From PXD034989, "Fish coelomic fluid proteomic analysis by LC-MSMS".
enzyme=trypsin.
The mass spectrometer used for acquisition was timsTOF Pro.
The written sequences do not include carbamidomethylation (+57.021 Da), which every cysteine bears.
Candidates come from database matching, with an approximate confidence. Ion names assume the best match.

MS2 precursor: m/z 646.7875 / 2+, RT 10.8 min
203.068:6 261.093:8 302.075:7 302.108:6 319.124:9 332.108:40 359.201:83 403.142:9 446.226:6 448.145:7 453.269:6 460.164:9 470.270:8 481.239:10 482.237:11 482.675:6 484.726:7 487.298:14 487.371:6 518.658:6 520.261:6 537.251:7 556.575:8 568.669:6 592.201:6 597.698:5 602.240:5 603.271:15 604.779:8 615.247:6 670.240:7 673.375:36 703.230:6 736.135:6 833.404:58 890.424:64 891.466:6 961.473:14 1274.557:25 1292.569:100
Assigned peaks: 359.201: y3+, 487.298: y4+, 673.375: y5+, 833.404: y6+, 890.424: y7+, 961.473: y8+, 481.239: y8++, 603.271: y10++, 203.068: b2+, 332.108: b3+, 403.142: b4+, 460.164: b5+, 470.270: y4-NH3+, 537.251: y9-NH3++, 1292.569: parent+
Top hit: SDEAGCWKPSR, 0.99
Modified residues: only the fixed ones
Molecular formula: C53H81N17O19S
Calculated monoisotopic mass: 1291.5615 Da
Matched intensity: 72%
Precursor neutral mass: 1291.560 Da
Order taken from the database: P9-R11